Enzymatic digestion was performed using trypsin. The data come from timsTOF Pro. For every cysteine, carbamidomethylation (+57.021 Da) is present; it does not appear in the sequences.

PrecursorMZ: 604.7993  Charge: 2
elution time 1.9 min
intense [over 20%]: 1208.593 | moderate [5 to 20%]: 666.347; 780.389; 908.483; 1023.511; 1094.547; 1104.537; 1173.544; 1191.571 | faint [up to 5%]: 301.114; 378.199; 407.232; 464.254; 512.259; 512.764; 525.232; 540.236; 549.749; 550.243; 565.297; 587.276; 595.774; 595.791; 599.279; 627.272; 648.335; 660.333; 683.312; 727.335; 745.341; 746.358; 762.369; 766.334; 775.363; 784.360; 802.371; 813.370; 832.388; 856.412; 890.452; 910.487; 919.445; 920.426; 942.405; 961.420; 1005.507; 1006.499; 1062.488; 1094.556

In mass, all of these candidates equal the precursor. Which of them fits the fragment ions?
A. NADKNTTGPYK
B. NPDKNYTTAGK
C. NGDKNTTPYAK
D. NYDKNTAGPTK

A, which is NADKNTTGPYK.

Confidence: secure, 99%
Fragment matches: 407.232 = y3+; 464.254 = y4+; 565.297 = y5+; 666.347 = y6+; 780.389 = y7+; 908.483 = y8+; 1023.511 = y9+; 512.259 = y9++; 1094.547 = y10+; 301.114 = b3+; 745.341 = b7+; 802.371 = b8+; 1062.488 = b10+; 648.335 = y6-H2O+; 1005.507 = y9-H2O+; 627.272 = b6-NH3+; 727.335 = b7-H2O+; 784.360 = b8-H2O+; 595.791 = parent-H2O++; 1208.593 = parent+; 512.764 = y9++ isotope